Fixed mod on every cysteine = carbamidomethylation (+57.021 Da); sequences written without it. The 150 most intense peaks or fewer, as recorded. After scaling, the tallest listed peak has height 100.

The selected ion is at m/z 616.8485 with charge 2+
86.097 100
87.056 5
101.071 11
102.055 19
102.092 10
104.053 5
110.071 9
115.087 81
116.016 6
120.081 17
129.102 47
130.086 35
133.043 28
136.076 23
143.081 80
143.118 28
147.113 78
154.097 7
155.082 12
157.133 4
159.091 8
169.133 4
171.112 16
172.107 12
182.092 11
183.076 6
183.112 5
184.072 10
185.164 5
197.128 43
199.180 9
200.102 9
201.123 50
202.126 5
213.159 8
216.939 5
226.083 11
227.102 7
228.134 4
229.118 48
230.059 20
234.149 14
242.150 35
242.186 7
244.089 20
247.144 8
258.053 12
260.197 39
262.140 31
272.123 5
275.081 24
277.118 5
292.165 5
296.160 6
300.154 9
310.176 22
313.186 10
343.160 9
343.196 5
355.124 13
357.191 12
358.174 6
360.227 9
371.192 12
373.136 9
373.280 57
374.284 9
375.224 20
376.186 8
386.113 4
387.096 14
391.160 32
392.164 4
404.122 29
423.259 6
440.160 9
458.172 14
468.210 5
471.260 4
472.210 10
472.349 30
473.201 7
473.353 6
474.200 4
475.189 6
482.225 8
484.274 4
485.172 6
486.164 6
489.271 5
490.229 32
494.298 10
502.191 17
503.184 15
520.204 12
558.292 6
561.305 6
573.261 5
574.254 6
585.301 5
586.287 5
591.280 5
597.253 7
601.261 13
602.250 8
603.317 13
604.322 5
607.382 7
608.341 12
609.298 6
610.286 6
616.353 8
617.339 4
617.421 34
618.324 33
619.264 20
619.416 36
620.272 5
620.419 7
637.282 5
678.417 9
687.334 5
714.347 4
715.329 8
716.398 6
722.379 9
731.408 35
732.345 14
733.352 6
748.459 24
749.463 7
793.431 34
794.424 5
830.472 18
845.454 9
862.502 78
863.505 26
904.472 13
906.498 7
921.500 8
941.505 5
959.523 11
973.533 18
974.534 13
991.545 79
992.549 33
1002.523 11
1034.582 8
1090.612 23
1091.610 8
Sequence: AAVENEFVLLK (confidence 0.99)
Modified residues: none
Chemical formula: C57H93N13O17
Error: +1.0 ppm
Share of listed intensity explained: 56%
Bonds covered: 9 of 10
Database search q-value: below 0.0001
Organism: Danio rerio
Measured neutral mass: 1231.682 Da
Fragment assignments:
immonium L/I	86.097
a2+	115.087
b2+	143.081
y8+	991.545
y7+	862.502
y1+	147.113
y3+	373.280
int(VE-CO)	201.123
int(VE)	229.118
y1-H2O+	129.102
y2+	260.197
y5+	619.416
b3+	242.150
y1-NH3+	130.086
y8+ 13C	992.549
int(NEF)	391.160
int(NEFV)	490.229
y4+	472.349
int(AV-CO)	143.118
y7+ 13C	863.505
y6+	748.459
y9+	1090.612
immonium E	102.055
y8-H2O+	973.533
immonium F	120.081
int(AV)	171.112
int(ENE-H2O)	355.124
y8-H2O+ 13C	974.534
int(ENEF)	520.204
b4+	371.192
int(AVE)	300.154
y3+ 13C	374.284
int(VEN)	343.160
int(ENE)	373.136
int(FVL)	360.227
int(VL)	213.159
int(EFV)	376.186
y9+ 13C	1091.610
int(FV)	247.144
b6-NH3+	597.253
y5+ 13C	620.419
y6+ 13C	749.463
y2-H2O+	242.186
int(EFV-H2O)	358.174
y4+ 13C	473.353
int(EF)	277.118
immonium N	87.056
int(VL-CO)	185.164
b5-NH3+	468.210
int(VE-CO) 13C	202.126
int(EFVL)	489.271
a4+	343.196
int(NEF) 13C	392.164
Probable co-eluting peptide: CNEVIGWLDK, charge 2, m/z 617.30; its peaks: y2+ 262.140, b2+ 275.081, y3+ 375.224, b3+ 404.122, y4+ 561.305, y5+ 618.324, y6+ 731.408, y7+ 830.472, y8+ 959.523

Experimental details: Source species: Danio rerio. Recorded for this sample: material: whole brain homogenate. Protease: trypsin. Source instrument: Q Exactive.